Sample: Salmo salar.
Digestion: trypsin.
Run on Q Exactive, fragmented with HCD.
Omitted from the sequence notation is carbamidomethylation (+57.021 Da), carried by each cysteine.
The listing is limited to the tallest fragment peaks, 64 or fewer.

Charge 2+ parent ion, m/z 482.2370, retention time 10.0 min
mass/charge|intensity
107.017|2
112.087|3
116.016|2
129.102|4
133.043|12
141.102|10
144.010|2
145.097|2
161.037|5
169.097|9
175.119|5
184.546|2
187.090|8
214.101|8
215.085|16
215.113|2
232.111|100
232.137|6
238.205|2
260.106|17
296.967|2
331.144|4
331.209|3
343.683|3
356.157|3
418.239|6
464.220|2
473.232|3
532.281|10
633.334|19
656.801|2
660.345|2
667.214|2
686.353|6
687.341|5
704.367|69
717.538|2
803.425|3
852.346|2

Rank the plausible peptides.
CVATNSVGR
Probability correct: 99%

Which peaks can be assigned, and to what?
imm(R-NH3) (112.09), a1 (133.04), y1 (175.12), y2-NH3 (215.11), a2 (232.11), y2 (232.14), b2 (260.11), b3 (331.14), y3 (331.21), y7-H2O^2 (343.68), y4 (418.24), precursor-H2O^2 (473.23), y5 (532.28), y6 (633.33), y7-H2O (686.35), y7-NH3 (687.34), y7 (704.37), y8 (803.43)

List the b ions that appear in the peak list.
b2 and b3.

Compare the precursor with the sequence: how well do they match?
Compared with the calculated m/z (482.2375), the error amounts to -1.0 ppm.